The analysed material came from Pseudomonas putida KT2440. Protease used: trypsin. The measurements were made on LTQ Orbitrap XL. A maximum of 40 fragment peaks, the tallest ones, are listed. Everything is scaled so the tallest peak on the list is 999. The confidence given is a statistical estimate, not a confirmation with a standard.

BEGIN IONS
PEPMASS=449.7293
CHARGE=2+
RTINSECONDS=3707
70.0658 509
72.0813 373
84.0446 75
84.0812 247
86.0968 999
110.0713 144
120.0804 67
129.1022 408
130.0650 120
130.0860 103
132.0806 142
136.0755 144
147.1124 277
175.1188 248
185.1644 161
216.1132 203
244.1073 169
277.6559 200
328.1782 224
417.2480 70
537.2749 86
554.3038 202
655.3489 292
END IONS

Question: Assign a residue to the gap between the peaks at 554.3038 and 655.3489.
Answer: The difference is 101.0451, which corresponds to threonine (T), residue mass 101.0477.

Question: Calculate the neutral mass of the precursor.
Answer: With 1.00728 as the proton mass, (m/z − 1.00728) × 2 = 897.444 Da.

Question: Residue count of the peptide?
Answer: Residues: 7.

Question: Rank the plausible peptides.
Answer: GWTHLER
Certainty: 0.98

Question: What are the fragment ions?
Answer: 84.0446 E-H2O immonium; 86.0968 L/I immonium; 110.0713 H immonium; 175.1188 y1; 216.1132 a2; 244.1073 b2; 277.6559 y4^2; 328.1782 y5^2; 417.2480 y3; 537.2749 y4-NH3; 554.3038 y4; 655.3489 y5